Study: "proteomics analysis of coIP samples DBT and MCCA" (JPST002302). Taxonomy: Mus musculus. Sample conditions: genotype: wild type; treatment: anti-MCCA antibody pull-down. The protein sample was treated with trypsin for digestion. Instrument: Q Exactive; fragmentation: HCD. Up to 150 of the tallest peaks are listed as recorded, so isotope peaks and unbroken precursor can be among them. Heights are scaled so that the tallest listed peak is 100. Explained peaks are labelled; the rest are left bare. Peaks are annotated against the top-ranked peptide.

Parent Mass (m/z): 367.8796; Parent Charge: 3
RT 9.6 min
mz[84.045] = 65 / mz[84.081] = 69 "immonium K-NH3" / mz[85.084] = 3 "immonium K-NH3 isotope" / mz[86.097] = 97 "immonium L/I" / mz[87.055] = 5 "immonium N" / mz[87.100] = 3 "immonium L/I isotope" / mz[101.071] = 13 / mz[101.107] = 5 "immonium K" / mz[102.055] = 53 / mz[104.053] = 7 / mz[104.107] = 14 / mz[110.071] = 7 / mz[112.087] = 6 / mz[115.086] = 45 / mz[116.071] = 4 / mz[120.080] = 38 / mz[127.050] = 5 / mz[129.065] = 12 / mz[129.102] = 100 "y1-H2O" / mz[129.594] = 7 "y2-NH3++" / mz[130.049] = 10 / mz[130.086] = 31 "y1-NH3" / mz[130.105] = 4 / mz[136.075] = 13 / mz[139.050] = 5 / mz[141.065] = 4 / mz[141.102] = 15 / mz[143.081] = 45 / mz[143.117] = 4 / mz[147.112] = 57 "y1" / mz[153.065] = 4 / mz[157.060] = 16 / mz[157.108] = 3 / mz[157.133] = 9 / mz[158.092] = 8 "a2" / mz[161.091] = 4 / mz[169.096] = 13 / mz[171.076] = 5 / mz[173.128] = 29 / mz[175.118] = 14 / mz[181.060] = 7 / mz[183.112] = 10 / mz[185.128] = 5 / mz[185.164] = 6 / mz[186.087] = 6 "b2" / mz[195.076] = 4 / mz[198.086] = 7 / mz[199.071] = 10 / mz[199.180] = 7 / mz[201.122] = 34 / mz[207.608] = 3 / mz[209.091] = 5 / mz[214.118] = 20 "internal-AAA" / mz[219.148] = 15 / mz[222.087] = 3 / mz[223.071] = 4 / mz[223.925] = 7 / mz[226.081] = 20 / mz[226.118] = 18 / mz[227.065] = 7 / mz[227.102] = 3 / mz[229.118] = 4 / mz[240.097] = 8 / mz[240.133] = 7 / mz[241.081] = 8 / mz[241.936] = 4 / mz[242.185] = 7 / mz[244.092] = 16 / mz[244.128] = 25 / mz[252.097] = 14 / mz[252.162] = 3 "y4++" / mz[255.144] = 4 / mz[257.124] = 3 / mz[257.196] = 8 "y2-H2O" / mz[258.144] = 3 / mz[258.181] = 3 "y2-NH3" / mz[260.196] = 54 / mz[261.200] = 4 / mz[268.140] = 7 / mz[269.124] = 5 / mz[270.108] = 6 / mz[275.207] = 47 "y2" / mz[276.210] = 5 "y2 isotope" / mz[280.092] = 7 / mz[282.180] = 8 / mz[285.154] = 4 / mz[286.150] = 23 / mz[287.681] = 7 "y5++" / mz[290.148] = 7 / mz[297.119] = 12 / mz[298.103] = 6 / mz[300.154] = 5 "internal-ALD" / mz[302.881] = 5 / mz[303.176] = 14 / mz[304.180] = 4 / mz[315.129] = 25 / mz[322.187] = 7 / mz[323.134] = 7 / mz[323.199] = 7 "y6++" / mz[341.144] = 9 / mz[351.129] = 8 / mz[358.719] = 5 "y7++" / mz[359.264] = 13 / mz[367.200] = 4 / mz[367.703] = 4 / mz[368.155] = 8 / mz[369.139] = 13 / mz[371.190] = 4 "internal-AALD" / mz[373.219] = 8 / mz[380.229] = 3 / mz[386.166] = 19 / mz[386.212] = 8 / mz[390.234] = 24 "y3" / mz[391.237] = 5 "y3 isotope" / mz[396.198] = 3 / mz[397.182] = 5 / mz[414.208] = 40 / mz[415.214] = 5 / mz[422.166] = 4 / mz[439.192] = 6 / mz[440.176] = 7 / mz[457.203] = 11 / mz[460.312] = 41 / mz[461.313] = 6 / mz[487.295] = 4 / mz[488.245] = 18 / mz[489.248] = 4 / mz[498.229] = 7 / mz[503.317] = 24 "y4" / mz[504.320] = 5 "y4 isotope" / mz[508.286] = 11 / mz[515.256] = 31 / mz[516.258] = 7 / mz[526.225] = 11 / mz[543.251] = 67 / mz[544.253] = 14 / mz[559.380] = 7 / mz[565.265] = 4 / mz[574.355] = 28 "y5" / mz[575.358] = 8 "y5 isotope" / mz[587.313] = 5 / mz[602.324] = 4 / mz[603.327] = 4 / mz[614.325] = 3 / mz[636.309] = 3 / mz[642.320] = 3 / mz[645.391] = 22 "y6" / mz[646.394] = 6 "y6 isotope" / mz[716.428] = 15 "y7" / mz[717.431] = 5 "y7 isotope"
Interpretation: ANSLAAALDKK
Conf.: 0.99
Next best: none
Backbone bonds with an ion: 8 of 10; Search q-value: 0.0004; Source protein: Myosin-3 (Myh3, P13541); Protein positions: 1436-1446; Precursor neutral mass: 1100.617 Da; Residues the ladder does not order: A1-N2, S3-L4
Looks chimeric with: REQEVTVLK (3+), giving y2 260.20, b2 286.15, y3 359.26, b3 414.21, y4 460.31, b4 543.25, y5 559.38, b5 642.32